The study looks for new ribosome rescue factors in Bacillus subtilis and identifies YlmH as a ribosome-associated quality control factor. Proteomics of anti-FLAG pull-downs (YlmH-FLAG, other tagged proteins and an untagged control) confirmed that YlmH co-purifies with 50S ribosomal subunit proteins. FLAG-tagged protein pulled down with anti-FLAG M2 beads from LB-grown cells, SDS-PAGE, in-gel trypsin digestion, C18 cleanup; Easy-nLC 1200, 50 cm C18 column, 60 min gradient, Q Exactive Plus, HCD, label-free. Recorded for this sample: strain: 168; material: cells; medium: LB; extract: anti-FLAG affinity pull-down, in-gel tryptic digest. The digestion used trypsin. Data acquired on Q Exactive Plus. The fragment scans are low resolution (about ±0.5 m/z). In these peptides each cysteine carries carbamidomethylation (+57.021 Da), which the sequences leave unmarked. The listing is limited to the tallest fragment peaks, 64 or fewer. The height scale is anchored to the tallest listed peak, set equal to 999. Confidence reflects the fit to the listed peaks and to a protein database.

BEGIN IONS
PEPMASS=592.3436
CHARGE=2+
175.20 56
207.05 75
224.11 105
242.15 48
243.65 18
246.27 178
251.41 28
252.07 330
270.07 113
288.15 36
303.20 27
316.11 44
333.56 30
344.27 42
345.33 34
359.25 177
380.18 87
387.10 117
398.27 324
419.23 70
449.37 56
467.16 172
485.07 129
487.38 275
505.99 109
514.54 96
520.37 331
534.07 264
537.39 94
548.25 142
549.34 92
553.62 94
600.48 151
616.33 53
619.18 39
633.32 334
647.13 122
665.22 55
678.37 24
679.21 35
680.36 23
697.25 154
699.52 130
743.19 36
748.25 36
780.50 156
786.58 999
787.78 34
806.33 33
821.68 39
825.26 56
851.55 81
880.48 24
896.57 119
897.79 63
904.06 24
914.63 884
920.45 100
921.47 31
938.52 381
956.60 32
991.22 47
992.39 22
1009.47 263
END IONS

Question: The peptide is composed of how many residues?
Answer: Residue count: 10.

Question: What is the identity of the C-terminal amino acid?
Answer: Arginine [R].

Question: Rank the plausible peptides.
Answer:
  [+42.0106]-NLQSVLQLAR | 90%

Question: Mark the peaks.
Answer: [(786.58, "y7"), (914.63, "y8"), (938.52, "b8"), (252.07, "b2-H2O"), (398.27, "b3"), (487.38, "y4"), (246.27, "y2"), (359.25, "y3"), (467.16, "b4-H2O"), (600.48, "y5"), (699.52, "y6"), (896.57, "y8-H2O"), (270.07, "b2"), (514.54, "y9 2+"), (380.18, "b3-H2O"), (175.20, "y1"), (242.15, "a2")]